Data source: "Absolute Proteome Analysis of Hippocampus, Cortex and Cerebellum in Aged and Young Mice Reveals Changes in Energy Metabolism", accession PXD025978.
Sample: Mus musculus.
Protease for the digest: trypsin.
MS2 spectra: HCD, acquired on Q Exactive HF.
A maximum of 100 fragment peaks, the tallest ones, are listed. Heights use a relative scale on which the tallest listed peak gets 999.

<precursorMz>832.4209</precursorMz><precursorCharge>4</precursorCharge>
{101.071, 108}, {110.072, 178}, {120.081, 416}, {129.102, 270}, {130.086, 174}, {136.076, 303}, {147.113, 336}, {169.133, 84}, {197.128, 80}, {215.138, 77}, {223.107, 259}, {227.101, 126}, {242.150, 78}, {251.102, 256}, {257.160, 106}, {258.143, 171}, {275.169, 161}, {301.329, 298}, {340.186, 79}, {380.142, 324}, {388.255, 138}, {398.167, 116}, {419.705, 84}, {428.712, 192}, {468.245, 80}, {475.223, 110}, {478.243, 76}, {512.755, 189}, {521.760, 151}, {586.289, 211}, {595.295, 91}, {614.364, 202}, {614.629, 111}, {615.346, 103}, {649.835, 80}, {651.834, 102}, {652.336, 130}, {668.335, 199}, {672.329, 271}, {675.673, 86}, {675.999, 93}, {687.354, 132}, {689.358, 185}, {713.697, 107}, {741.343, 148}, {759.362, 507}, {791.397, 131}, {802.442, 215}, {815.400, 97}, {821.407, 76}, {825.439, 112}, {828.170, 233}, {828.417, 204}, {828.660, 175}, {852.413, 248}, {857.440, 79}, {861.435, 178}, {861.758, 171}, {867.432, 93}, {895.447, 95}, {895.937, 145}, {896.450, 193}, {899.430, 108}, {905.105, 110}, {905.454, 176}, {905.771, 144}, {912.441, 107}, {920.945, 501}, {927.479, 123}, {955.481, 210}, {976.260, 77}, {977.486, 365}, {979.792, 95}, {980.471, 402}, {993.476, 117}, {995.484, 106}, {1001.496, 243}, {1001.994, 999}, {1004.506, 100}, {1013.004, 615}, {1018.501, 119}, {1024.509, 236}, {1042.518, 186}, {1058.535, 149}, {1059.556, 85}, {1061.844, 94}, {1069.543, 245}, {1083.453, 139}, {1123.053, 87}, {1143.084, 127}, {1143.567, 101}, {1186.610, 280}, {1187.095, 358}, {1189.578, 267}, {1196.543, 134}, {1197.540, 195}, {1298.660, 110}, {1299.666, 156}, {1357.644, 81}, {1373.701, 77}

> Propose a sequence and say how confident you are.
1. SREAIDSPVSFLALHNQIRNMDSMPELQK | 0.99

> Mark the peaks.
101.071 -> immonium Q, 110.072 -> immonium H, 120.081 -> immonium F, 129.102 -> y(1)-18, 130.086 -> y(1)-17, 147.113 -> y(1), 169.133 -> internal-PV-28, 197.128 -> internal-PV, 227.101 -> internal-PE, 242.150 -> internal-QI, 257.160 -> y(2)-18, 258.143 -> y(2)-17, 275.169 -> y(2), 340.186 -> internal-PEL, 388.255 -> y(3), 419.705 -> b(8)-18^2+, 428.712 -> b(8)^2+, 468.245 -> internal-PELQ, 478.243 -> b(9)^2+, 512.755 -> b(10)-18^2+, 521.760 -> b(10)^2+, 586.289 -> b(11)-18^2+, 595.295 -> b(11)^2+, 615.346 -> internal-PVSFLA, 651.834 -> b(12)^2+, 652.336 -> b(12)^2+ isotope, 672.329 -> b(6), 675.673 -> y(17)^3+, 687.354 -> b(13)^2+, 741.343 -> b(7)-18, 759.362 -> b(7), 791.397 -> y(20)^3+, 815.400 -> y(7)-17, 828.170 -> parent-17^4+, 828.417 -> parent-17^4+ isotope, 852.413 -> y(14)^2+, 861.435 -> b(23)^3+, 905.105 -> b(24)^3+, 912.441 -> y(15)-17^2+, 920.945 -> y(15)^2+, 955.481 -> b(9), 977.486 -> y(16)^2+, 980.471 -> b(26)^3+, 1013.004 -> y(17)^2+, 1024.509 -> b(10)-18, 1042.518 -> b(10), 1059.556 -> b(19)-17^2+, 1069.543 -> y(18)^2+, 1143.084 -> y(19)^2+, 1186.610 -> y(20)^2+, 1189.578 -> b(11), 1373.701 -> b(13)

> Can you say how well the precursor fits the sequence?
m/z (calc) = 832.4210; error = -0.1 ppm.

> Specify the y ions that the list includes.
y1, y2, y3, y14, y15, y16, y17, y18, y19 and y20.

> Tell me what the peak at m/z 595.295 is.
What appears at m/z 595.295 is b(11)^2+, namely the first 11 residues (SREAIDSPVSF), charge 2+.